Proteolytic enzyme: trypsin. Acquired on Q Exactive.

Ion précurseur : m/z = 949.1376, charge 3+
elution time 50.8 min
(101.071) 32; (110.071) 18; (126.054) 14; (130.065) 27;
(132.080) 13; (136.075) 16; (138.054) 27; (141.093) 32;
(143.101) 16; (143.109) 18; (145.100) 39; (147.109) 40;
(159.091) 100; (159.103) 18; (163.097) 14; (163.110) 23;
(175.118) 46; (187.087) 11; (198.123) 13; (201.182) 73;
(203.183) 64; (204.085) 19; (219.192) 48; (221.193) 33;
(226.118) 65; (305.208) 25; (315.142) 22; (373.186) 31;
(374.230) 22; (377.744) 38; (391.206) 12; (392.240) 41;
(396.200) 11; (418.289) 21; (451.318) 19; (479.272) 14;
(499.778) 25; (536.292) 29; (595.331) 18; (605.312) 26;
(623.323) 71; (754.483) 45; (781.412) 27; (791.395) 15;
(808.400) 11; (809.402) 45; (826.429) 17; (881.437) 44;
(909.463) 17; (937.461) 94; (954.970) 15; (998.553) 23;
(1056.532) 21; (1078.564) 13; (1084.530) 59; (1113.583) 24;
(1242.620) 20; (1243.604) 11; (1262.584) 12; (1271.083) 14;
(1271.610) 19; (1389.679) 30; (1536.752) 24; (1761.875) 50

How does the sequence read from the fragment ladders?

The precursor ion (m/z 949.1376, charge 3+) has a neutral mass of 2844.391 Da.

y series, C-terminal residue first, counted from water plus a proton (19.018):
y1 175.118: +156.100 = R
y3 754.483: +579.365 = a gap, perhaps F + K(+304.21)
y5 998.553: +244.070 = a gap, perhaps D + E, or M(+15.99) + P
y6 1113.583: +115.030 = D
y7 1242.620: +129.037 = E
y8 1389.679: +147.059 = F
y9 1536.752: +147.073 = F
y11 1761.875: +225.123 = a gap, perhaps P + Q
From the last y ion up to MH+: 1083.52 = a gap (residues unknown)

Beginning at a proton (1.007), read the b ions from the N-terminus:
b1 392.240: +391.233 = S with the terminal +304.21
b2 479.272: +87.032 = S
b3 536.292: +57.020 = G
b4 623.323: +87.031 = S
b5 809.402: +186.079 = W
b6 937.461: +128.059 = Q
b7 1084.530: +147.069 = F

Sequence with mass gaps: [+304.2054]-SSGSWQF[gap 225.123]FFED[gap 244.070][gap 579.365]R.

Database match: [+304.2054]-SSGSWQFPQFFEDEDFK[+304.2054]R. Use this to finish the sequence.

PQ weighs 225.111, for the gap of 225.123.
ED weighs 244.070, for the gap of 244.070.
FK[+304.2054] weighs 579.369, for the gap of 579.365.
Peptide mass: 2844.397 Da (calculated).

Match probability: 99%
Assignments: imm(W) = 159.09, b6 = 937.46, b4 = 623.32, int(PQ) = 226.12, b7 = 1084.53, y11 = 1761.88, y1 = 175.12, y3 = 754.48, b5 = 809.40, y11(2+) = 881.44, b1 = 392.24, y3(2+) = 377.74, imm(Q) = 101.07, int(QFP) = 373.19, y8 = 1389.68, b3 = 536.29, a5 = 781.41, b4-18 = 605.31, y5(2+) = 499.78, y6 = 1113.58, y9 = 1536.75, y5 = 998.55, int(WQ) = 315.14, a7 = 1056.53, y7 = 1242.62, a4 = 595.33, a6 = 909.46, b5-18 = 791.40, y12(2+) = 954.97, b2 = 479.27, int(PQ-28) = 198.12